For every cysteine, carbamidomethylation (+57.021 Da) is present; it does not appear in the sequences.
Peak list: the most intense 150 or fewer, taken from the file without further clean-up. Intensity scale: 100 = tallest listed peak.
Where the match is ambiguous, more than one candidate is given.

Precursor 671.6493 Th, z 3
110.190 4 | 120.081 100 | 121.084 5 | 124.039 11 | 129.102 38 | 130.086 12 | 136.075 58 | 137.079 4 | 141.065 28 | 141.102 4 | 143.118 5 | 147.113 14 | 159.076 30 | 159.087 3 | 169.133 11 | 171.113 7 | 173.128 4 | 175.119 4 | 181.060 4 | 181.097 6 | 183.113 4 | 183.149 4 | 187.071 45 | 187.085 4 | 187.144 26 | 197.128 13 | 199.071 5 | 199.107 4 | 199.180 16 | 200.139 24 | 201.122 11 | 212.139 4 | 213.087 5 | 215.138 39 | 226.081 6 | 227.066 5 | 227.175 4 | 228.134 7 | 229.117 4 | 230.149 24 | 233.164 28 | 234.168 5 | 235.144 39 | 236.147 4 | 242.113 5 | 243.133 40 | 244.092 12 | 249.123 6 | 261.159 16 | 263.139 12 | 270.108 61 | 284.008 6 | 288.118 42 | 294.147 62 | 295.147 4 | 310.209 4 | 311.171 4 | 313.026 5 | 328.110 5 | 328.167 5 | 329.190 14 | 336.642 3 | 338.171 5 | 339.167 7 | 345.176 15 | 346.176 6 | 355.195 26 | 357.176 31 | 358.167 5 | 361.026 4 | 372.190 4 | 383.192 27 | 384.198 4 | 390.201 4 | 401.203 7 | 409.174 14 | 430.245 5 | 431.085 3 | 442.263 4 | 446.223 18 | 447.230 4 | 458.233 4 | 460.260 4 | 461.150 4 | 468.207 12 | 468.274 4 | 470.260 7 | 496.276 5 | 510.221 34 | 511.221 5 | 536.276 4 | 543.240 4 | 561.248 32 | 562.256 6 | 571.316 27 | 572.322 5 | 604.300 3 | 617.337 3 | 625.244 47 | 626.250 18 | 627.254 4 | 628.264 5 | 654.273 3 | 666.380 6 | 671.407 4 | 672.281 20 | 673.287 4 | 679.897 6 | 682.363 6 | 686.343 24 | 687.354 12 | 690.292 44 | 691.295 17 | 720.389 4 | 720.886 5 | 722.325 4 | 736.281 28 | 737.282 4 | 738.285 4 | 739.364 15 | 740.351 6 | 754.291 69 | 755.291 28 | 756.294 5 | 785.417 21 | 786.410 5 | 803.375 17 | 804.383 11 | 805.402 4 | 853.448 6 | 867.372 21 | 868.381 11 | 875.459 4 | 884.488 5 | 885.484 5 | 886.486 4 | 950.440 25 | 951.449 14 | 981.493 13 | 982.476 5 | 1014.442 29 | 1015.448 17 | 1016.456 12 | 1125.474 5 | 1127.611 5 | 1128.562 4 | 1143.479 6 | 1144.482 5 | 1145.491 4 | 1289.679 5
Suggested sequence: GETILENIEFLEDTDM[Oxidation]K - confident
Monoisotopic mass: 2011.9296 Da; Precursor mass error: -1.8 ppm; Explained intensity: 70%; Source protein: Vascular cell adhesion protein 1 (VCAM1, P19320); Measured neutral mass: 2011.926 Da; Stretches of unproven order: G1-E2, L5-I8
What each peak is: [(120.081, "Imm-F"), (121.084, "Imm-F isotope"), (129.102, "y1-H2O"), (130.086, "y1-NH3"), (147.113, "y1"), (159.076, "a2"), (187.071, "b2"), (187.144, "int TI-CO"), (197.128, "int TI-H2O"), (199.180, "int IL-CO"), (200.139, "int NI-CO"), (215.138, "int TI"), (226.081, "int EN-H2O"), (227.175, "int IL"), (228.134, "int NI"), (230.149, "y2-CH4SO"), (233.164, "int FL-CO"), (234.168, "int FL-CO isotope"), (243.133, "int LE"), (244.092, "int EN"), (261.159, "int FL"), (270.108, "b3-H2O"), (288.118, "b3"), (294.147, "y2"), (295.147, "y2 isotope"), (339.167, "int LEN-H2O"), (345.176, "y3-CH4SO"), (357.176, "int LEN"), (372.190, "int IEF-H2O"), (383.192, "b4-H2O"), (384.198, "b4-H2O isotope"), (390.201, "int IEF"), (401.203, "b4"), (409.174, "y3"), (446.223, "y4-CH4SO"), (447.230, "y4-CH4SO isotope"), (461.150, "int EDTD"), (470.260, "int ILEN"), (496.276, "b5-H2O"), (510.221, "y4"), (511.221, "y4 isotope"), (561.248, "y5-CH4SO"), (562.256, "y5-CH4SO isotope"), (625.244, "y5"), (626.250, "y5 isotope"), (627.254, "y5 2nd isotope"), (690.292, "y6-CH4SO"), (691.295, "y6-CH4SO isotope"), (736.281, "y6-H2O"), (737.282, "y6-H2O isotope"), (738.285, "y6-H2O 2nd isotope"), (739.364, "b7-H2O"), (740.351, "b7-NH3"), (754.291, "y6"), (755.291, "y6 isotope"), (756.294, "y6 2nd isotope"), (803.375, "y7-CH4SO"), (804.383, "y7-CH4SO isotope"), (867.372, "y7"), (868.381, "y7 isotope"), (950.440, "y8-CH4SO"), (951.449, "y8-CH4SO isotope"), (981.493, "b9-H2O"), (982.476, "b9-NH3"), (1014.442, "y8"), (1015.448, "y8 isotope"), (1016.456, "y8 2nd isotope"), (1125.474, "y9-H2O"), (1128.562, "b10-H2O"), (1143.479, "y9"), (1144.482, "y9 isotope"), (1145.491, "y9 2nd isotope")]

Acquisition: The analysed material came from Homo sapiens. The protease here was trypsin. Fragmentation used: HCD.